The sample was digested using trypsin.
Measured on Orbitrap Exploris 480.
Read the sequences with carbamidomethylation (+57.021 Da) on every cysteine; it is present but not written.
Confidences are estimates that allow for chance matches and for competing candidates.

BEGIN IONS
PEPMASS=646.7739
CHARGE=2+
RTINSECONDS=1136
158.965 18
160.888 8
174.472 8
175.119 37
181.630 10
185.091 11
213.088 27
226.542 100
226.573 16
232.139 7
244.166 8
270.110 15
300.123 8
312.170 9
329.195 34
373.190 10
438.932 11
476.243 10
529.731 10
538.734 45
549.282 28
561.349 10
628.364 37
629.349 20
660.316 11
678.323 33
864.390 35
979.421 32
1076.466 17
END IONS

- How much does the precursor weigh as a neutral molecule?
  Neutral mass: 1291.533 Da; formula: (m/z − 1.00728) × 2.

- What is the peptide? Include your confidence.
  ESPDGEEGYPGR, probability 0.99

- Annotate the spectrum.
  y1 at 175.12; int SP at 185.09; int PD at 213.09; y2 at 232.14; int PDG at 270.11; int SPD at 300.12; y3-NH3 at 312.17; y3 at 329.20; y10-H2O++ at 529.73; y10++ at 538.73; y5 at 549.28; y6-H2O at 660.32; y6 at 678.32; y8 at 864.39; y9 at 979.42; y10 at 1076.47

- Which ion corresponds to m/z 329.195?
  The ion observed at m/z 329.195 is y3. It represents the last 3 residues (PGR), charge 1+.